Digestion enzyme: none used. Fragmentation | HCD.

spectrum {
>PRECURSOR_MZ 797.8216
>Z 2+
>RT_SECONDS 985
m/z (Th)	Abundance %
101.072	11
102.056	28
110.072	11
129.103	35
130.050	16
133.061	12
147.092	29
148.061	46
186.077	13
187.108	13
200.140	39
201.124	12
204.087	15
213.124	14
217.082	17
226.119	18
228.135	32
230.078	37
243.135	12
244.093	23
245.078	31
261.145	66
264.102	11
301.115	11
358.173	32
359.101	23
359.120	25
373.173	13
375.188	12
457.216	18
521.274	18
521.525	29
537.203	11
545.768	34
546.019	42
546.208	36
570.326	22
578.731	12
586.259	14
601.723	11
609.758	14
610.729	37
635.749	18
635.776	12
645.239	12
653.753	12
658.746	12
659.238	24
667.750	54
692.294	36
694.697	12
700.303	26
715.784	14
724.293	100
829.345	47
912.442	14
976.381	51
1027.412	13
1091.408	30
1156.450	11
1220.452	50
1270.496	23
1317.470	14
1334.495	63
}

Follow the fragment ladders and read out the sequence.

The precursor appears at m/z 797.8216 with charge 2+; its neutral mass is 1593.629 Da.

y ions in order from the C-terminus, measured from water plus a proton (19.018):
y1 148.061: +129.043 = E
y2 261.145: +113.084 = L/I
y3 375.188: +114.043 = N
Between the last y ion and the whole peptide (MH+): 1219.45 = an unread stretch

The b-ion series, read from the N-terminus, with a start of 1.007 (one proton):
b2 230.078: +229.071 = maybe D + N; order not shown
b3 301.115: +71.037 = A
b4 457.216: +156.101 = R
b5 586.259: +129.043 = E
b6 700.303: +114.044 = N
b7 829.345: +129.042 = E
b8 976.381: +147.036 = M(+15.99)
b9 1091.408: +115.027 = D
b10 1220.452: +129.044 = E
b11 1334.495: +114.043 = N
(MH+ - H2O) less the final b ion: 242.13 = maybe E + L/I, or K + N; order not shown

Together the steps give <gap 229.071>ARENEM[Oxidation]DENLE, with each open stretch written as its mass. Read L as L or I.

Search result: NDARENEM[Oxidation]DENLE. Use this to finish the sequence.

The gap of 229.071 is ND, calculated 229.070.
Calculated mass 1593.621 Da; observed 1593.629 Da.

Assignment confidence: 99%
Peaks accounted for: imm. E at 102.056, y1-H2O at 130.050, y1 at 148.061, NL-CO internal at 200.140, DE-CO internal at 217.082, NL internal at 228.135, b2 at 230.078, y2-H2O at 243.135, EN internal at 244.093, DE internal at 245.078, y2 at 261.145, b3 at 301.115, DEN internal at 359.120, y3 at 375.188, b4 at 457.216, b9-H2O++ at 537.203, b9++ at 546.208, b5 at 586.259, b10-H2O++ at 601.723, b10++ at 610.729, b11-H2O++ at 658.746, b11-NH3++ at 659.238, b11++ at 667.750, b6 at 700.303, b12-NH3++ at 715.784, b12++ at 724.293, b7 at 829.345, b8 at 976.381, b9-CH4SO at 1027.412, b9 at 1091.408, b10-CH4SO at 1156.450, b10 at 1220.452, b11-CH4SO at 1270.496, b11-NH3 at 1317.470, b11 at 1334.495